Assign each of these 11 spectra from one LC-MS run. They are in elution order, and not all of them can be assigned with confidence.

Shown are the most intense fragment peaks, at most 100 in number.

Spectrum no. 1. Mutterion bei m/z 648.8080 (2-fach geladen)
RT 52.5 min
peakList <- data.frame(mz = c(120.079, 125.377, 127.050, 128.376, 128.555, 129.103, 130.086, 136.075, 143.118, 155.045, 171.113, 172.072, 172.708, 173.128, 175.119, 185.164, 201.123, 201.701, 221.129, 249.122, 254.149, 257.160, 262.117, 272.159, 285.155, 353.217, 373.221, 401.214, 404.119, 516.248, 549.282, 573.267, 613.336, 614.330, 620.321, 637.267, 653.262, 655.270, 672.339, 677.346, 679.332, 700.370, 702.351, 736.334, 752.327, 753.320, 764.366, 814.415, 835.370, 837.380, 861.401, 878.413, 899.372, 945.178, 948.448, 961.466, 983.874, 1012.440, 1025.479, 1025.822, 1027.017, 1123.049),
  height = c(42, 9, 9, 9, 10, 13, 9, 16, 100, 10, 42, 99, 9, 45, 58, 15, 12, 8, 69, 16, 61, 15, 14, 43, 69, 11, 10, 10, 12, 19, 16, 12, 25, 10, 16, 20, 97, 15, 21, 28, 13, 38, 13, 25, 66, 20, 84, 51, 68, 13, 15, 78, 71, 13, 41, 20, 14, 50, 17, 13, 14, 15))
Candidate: GNILM[Oxidation]VGM[Dioxidation]GGSGR (85%); alternatively none of these (15%)
Protein's organism: Drosophila melanogaster
Labelled peaks: 155.045 b2-17, 172.072 b2, 175.119 y1, 257.160 a3, 285.155 b3, 653.262 y7, 752.327 y8, 835.370 y9-64, 899.372 y9, 948.448 y10-64, 1012.440 y10

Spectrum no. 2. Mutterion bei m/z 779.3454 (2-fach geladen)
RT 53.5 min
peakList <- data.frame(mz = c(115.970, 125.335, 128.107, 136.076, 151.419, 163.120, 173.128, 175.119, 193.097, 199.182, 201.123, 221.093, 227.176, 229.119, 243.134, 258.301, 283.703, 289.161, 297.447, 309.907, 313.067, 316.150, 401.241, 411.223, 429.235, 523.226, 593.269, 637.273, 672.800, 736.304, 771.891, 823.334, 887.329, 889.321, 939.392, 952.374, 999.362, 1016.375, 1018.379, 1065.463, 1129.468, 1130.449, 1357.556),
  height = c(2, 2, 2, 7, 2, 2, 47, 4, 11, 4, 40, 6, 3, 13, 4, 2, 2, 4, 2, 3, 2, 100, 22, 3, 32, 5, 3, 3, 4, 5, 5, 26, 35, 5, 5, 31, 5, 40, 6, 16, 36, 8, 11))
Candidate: SIDIIESM[Dioxidation]NSM[Oxidation]NR (90%)
Protein's organism: Drosophila melanogaster
Labelled peaks: 173.128 a2, 175.119 y1, 199.182 internal-II-28, 201.123 b2, 227.176 internal-II, 229.119 internal-ID, 243.134 internal-IE, 289.161 y2, 316.150 b3, 401.241 a4, 411.223 b4-18, 429.235 b4, 523.226 y4, 637.273 y5, 736.304 y6-64, 823.334 y7-64, 887.329 y7, 952.374 y8-64, 999.362 y8-17, 1016.375 y8, 1065.463 y9-64, 1129.468 y9, 1357.556 y11

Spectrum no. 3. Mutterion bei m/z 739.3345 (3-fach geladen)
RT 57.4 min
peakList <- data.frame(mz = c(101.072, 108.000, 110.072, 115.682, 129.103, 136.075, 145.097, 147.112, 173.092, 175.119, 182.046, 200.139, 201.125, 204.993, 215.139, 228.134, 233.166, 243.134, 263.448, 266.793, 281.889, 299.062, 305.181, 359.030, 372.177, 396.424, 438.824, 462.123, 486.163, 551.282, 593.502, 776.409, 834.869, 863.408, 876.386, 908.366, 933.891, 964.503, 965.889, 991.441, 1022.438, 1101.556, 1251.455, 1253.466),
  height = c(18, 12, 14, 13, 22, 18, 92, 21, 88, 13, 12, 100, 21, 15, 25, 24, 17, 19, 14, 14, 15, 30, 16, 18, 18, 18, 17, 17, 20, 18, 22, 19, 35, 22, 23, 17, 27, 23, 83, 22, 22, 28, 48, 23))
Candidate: TAIDM[Oxidation]C[Carbamidomethyl]MEFHTSTQELSAK (80%); alternatively TAIDMC[Carbamidomethyl]M[Oxidation]EFHTSTQELSAK (5%); alternatively none of these (15%)
Localization is not certain.
Protein's organism: Drosophila melanogaster
Labelled peaks (best match): 101.072 Q immonium, 110.072 H immonium, 129.103 y1-18, 145.097 a2, 147.112 y1, 173.092 b2, 200.139 y2-18, 201.125 y2-17, 215.139 internal-EL-28, 243.134 internal-EL, 305.181 y3, 551.282 y10(2+), 776.409 y7, 834.869 y14(2+), 964.503 y9, 965.889 y16(2+), 1022.438 y17(2+), 1101.556 y10

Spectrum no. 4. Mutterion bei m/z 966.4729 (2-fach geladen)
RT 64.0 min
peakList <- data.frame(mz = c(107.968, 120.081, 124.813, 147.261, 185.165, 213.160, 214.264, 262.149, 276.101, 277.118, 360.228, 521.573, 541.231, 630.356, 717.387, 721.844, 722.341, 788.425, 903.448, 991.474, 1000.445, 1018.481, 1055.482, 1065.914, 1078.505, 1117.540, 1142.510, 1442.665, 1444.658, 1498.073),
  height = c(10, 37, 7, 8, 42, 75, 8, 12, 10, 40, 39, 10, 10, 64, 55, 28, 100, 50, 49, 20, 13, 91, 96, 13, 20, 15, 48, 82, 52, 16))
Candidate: LVFEPDNVDN[Deamidated]ASPATVSR (99%)
Protein's organism: Drosophila melanogaster
Labelled peaks: 120.081 F immonium, 185.165 a2, 213.160 b2, 262.149 y2, 277.118 internal-FE, 360.228 b3, 630.356 y6, 717.387 y7, 722.341 y14(2+), 788.425 y8, 903.448 y9, 1018.481 y10, 1117.540 y11

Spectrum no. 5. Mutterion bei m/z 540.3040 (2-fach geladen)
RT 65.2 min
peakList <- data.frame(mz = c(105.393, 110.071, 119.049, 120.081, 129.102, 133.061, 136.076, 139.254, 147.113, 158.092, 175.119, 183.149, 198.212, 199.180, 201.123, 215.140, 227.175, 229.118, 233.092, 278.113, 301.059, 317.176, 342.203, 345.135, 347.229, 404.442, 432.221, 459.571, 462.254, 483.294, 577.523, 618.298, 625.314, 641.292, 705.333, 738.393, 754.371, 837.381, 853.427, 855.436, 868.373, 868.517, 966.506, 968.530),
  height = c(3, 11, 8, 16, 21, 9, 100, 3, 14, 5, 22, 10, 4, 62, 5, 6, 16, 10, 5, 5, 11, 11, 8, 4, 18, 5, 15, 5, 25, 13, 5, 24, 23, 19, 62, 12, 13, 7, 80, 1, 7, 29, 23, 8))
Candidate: ILDIYN[Deamidated]SLK (99%)
Labelled peaks: 129.102 y1-18, 136.076 Y immonium, 147.113 y1, 199.180 a2, 201.123 internal-SL, 227.175 b2, 229.118 internal-LD, 342.203 b3, 347.229 y3, 462.254 y4, 625.314 y5, 738.393 y6, 853.427 y7, 966.506 y8

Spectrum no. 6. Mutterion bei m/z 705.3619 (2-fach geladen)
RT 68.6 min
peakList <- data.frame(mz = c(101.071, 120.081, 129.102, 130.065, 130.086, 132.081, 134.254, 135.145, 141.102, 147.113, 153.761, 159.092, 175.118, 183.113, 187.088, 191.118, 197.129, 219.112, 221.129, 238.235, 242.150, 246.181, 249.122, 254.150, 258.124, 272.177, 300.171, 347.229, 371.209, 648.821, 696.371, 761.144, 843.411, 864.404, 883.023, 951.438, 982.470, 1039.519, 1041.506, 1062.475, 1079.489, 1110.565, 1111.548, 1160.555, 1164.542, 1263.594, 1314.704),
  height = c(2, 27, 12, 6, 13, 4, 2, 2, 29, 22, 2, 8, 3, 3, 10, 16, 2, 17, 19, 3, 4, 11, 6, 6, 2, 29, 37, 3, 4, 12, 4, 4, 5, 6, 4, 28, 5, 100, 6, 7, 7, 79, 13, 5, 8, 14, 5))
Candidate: LWAPVNENFAVK with a sodium ion in place of a proton (+21.982 Da) (unlocalised) (90%)
Protein's organism: Drosophila melanogaster
Labelled peaks: 120.081 F immonium, 129.102 y1-18, 130.086 y1-17, 147.113 y1, 159.092 W immonium, 191.118 internal-FA-28, 197.129 internal-PV, 219.112 internal-FA, 246.181 y2, 258.124 internal-WA, 272.177 a2, 300.171 b2, 371.209 b3, 648.821 y11(2+), 696.371 p-18(2+), 843.411 y7, 1039.519 y9, 1110.565 y10, 1164.542 b10, 1263.594 b11

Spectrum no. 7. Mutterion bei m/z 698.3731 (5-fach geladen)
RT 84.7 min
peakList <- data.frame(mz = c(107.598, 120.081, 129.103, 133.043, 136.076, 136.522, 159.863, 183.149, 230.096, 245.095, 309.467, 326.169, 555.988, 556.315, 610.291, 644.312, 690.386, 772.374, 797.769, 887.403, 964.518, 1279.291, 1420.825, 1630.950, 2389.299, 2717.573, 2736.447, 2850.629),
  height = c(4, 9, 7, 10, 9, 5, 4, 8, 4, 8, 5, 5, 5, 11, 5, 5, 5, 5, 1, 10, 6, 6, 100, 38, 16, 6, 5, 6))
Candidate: KNQC[Carbamidomethyl]LQDPLPM[Oxidation]ELIC[Carbamidomethyl]PLPVIHFKPVENLK as its M+1 isotope (50%); alternatively KNQC[Carbamidomethyl]LQDP[Oxidation]LPMELIC[Carbamidomethyl]PLPVIHFKPVENLK as its M+1 isotope (5%); alternatively KNQC[Carbamidomethyl]LQDPLP[Oxidation]MELIC[Carbamidomethyl]PLPVIHFKPVENLK as its M+1 isotope (5%); alternatively none of these (40%)
Localization is not certain.
Labelled peaks (best match): 120.081 F immonium, 129.103 y1-18, 133.043 C(cam) immonium, 245.095 internal-PM[Oxidation], 326.169 internal-DPL, 556.315 y9(2+), 644.312 b5, 772.374 b6, 887.403 b7, 1420.825 y12, 1630.950 y14

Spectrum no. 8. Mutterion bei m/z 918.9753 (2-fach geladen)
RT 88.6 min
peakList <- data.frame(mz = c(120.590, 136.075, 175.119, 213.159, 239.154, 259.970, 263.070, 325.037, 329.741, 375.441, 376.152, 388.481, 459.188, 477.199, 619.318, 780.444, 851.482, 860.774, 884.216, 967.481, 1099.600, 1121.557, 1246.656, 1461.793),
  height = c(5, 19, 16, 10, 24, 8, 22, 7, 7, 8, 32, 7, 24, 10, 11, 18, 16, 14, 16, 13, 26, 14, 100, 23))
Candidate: M[Oxidation]DITLFTFALQHLNR as its M+1 isotope (99%)
Protein's organism: Drosophila melanogaster
Labelled peaks: 175.119 y1, 263.070 b2, 376.152 b3, 459.188 b4-18, 477.199 b4, 780.444 y6, 851.482 y7, 1099.600 y9, 1246.656 y10

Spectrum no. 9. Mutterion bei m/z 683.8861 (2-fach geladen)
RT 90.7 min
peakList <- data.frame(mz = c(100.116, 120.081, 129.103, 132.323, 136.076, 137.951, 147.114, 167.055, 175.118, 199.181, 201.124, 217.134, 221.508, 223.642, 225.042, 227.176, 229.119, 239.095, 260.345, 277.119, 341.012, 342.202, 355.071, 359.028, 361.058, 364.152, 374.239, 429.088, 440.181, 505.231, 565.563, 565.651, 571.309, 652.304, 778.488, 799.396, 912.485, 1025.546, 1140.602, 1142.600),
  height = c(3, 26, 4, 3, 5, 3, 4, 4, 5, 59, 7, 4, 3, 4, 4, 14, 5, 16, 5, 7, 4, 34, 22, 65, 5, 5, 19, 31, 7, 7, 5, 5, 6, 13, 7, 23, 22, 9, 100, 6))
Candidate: LIDLLM[Dioxidation]YVNLK (90%)
Protein's organism: Drosophila melanogaster
Labelled peaks: 129.103 y1-18, 136.076 Y immonium, 147.114 y1, 199.181 a2, 201.124 internal-ID-28, 227.176 b2, 229.119 internal-ID, 277.119 internal-LM[Dioxidation], 342.202 b3, 374.239 y3, 505.231 internal-DLLM[Dioxidation], 799.396 y6, 912.485 y7, 1140.602 y9

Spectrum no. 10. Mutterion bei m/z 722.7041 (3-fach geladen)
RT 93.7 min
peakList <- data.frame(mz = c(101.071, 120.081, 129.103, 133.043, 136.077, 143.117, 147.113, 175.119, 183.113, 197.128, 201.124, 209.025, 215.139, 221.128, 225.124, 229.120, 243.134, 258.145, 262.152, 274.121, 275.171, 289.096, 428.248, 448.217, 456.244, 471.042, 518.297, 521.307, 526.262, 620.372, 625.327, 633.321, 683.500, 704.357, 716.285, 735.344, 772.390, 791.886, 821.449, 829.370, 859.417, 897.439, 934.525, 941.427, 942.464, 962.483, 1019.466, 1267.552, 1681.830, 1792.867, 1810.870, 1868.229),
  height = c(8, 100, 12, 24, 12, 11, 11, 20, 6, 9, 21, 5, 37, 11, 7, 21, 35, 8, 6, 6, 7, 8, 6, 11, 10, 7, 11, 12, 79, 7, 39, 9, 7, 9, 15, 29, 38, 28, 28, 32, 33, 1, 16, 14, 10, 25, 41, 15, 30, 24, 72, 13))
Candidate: ELIEVLPLEEFQADETLR and a sodium ion in place of a proton (+21.982 Da), position not fixed by the fragments (90%)
Protein's organism: Drosophila melanogaster
Labelled peaks: 101.071 Q immonium, 120.081 F immonium, 175.119 y1, 201.124 internal-EV-28, 215.139 a2, 225.124 b2-18, 229.120 internal-EV, 243.134 b2, 518.297 y4, 633.321 y5, 704.357 y6, 735.344 y12(2+), 791.886 y13(2+), 897.439 y15-17(2+), 962.483 y16(2+), 1681.830 y14, 1792.867 y15-18, 1810.870 y15

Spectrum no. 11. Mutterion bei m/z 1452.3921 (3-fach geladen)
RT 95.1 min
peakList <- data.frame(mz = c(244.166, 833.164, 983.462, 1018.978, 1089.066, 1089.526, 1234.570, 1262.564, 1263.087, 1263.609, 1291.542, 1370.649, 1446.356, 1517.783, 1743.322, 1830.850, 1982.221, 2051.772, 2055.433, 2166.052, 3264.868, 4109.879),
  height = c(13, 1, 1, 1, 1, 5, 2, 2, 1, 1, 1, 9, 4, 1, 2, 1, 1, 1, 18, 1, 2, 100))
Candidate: ILAELDTDRIEVENC[Carbamidomethyl]GHAESAAEGAALGIWLYQELRDPK as its M+2 isotope (30%); alternatively ILAELDTDRIEVENC[Carbamidomethyl]GHAESAAEGAALGIWIYQELRDPK as its M+2 isotope (30%); alternatively none of these (40%)
The I/L forms fit the peaks equally well.
Labelled peaks (best match): 244.166 y2, 983.462 b17(2+), 1018.978 b18(2+), 1262.564 b23(2+), 1517.783 y12, 2055.433 y37-17(2+), 2166.052 b19, 4109.879 y37-17

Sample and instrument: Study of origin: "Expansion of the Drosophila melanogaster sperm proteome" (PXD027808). The sample under study is from Drosophila melanogaster. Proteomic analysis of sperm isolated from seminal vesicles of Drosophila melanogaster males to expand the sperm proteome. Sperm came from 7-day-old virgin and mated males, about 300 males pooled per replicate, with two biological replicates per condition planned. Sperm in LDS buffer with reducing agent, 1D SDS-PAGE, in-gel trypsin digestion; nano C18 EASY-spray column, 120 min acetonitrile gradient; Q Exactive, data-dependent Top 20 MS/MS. Sample conditions: strain: w1118; material: sperm from seminal vesicles; time: 7 days old; medium: cornmeal medium. Proteolytic enzyme: trypsin. Mass spectrometer: Q Exactive.